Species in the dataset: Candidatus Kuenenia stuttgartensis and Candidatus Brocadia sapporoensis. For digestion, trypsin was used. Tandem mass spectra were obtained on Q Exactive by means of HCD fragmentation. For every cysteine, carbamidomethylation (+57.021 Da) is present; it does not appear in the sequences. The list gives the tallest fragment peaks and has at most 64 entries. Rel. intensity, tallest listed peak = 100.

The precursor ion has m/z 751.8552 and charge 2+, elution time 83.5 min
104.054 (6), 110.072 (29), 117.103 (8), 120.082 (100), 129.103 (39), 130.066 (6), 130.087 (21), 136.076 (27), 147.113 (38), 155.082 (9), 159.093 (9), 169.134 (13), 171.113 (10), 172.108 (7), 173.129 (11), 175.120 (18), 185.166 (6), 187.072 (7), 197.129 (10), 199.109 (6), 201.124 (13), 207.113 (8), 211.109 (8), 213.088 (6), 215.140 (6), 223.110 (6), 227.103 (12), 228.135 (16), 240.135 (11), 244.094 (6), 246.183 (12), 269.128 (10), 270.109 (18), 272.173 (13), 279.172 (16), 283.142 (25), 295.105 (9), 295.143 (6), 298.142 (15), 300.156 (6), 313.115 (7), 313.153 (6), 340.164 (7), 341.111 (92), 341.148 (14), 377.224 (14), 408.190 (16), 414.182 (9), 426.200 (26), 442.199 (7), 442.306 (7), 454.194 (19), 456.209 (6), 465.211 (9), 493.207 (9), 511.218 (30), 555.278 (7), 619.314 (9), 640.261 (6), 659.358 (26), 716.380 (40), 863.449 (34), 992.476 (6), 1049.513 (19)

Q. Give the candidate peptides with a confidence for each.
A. [-17.0265]-QGGDLGEFGPGQMVK, probability 99%

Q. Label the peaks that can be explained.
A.
147.113,y1
246.183,y2
377.224,y3
659.358,y6
716.380,y7
863.449,y8
1049.513,y10
341.111,b4
454.194,b5
511.218,b6
640.261,b7
129.103,y1-H2O
130.087,y1-NH3
493.207,b6-H2O
313.115,a4
426.200,a5
155.082,int(GP)
171.113,int(LG)
187.072,int(GE)
283.142,int(PGQ)
300.156,int(LGE)
340.164,int(GPGQ)
414.182,int(PGQM)
104.054,M immonium
120.082,F immonium